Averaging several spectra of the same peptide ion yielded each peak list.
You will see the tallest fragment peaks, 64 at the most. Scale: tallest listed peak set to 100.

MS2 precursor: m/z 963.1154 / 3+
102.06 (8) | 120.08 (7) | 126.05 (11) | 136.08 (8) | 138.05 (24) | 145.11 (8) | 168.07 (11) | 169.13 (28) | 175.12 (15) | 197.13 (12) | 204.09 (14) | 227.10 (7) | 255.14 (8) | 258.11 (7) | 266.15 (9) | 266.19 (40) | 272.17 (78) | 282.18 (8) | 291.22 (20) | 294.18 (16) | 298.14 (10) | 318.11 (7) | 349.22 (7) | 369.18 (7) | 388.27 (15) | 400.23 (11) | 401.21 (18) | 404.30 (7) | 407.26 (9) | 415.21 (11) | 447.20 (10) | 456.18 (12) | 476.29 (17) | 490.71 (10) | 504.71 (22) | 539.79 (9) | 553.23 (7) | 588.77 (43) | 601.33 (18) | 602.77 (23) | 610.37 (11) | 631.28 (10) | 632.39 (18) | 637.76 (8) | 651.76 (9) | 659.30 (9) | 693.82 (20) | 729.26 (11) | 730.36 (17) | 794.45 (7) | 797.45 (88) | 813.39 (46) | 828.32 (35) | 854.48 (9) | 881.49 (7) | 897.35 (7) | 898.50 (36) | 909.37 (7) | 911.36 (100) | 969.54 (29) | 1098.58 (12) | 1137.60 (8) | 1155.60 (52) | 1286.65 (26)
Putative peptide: [iTRAQ4plex]-SNS[Phospho]SEVT[Phospho]PPVLSVMGEATPVSIEPR - 40%; [iTRAQ4plex]-S[Phospho]NSSEVT[Phospho]PPVLSVMGEATPVSIEPR - 35%; [iTRAQ4plex]-SNSS[Phospho]EVT[Phospho]PPVLSVMGEATPVSIEPR - 25%
Ion assignments (best match):
102.06 (8) [immonium E] | 120.08 (7) [unassigned] | 126.05 (11) [unassigned] | 136.08 (8) [unassigned] | 138.05 (24) [unassigned] | 145.11 (8) [cleaved tag] | 168.07 (11) [unassigned] | 169.13 (28) [internal PV-28] | 175.12 (15) [y1] | 197.13 (12) [internal PV] | 204.09 (14) [unassigned] | 227.10 (7) [internal EP] | 255.14 (8) [y2-17] | 258.11 (7) [internal GEA] | 266.15 (9) [unassigned] | 266.19 (40) [unassigned] | 272.17 (78) [y2] | 282.18 (8) [unassigned] | 291.22 (20) [unassigned] | 294.18 (16) [internal PPV] | 298.14 (10) [unassigned] | 318.11 (7) [internal MGE] | 349.22 (7) [unassigned] | 369.18 (7) [unassigned] | 388.27 (15) [unassigned] | 400.23 (11) [unassigned] | 401.21 (18) [y3] | 404.30 (7) [unassigned] | 407.26 (9) [internal PPVL] | 415.21 (11) [b3-98] | 447.20 (10) [unassigned] | 456.18 (12) [unassigned] | 476.29 (17) [unassigned] | 490.71 (10) [unassigned] | 504.71 (22) [unassigned] | 539.79 (9) [unassigned] | 553.23 (7) [unassigned] | 588.77 (43) [unassigned] | 601.33 (18) [y5] | 602.77 (23) [unassigned] | 610.37 (11) [unassigned] | 631.28 (10) [b5-98] | 632.39 (18) [unassigned] | 637.76 (8) [unassigned] | 651.76 (9) [unassigned] | 659.30 (9) [unassigned] | 693.82 (20) [unassigned] | 729.26 (11) [b5] | 730.36 (17) [b6-98] | 794.45 (7) [unassigned] | 797.45 (88) [y7] | 813.39 (46) [unassigned] | 828.32 (35) [b6] | 854.48 (9) [unassigned] | 881.49 (7) [unassigned] | 897.35 (7) [unassigned] | 898.50 (36) [y8] | 909.37 (7) [unassigned] | 911.36 (100) [b7-98] | 969.54 (29) [y9] | 1098.58 (12) [y10] | 1137.60 (8) [y11-18] | 1155.60 (52) [y11] | 1286.65 (26) [y12]

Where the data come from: The sample was obtained from Mus musculus. Peptide fragmentation: HCD.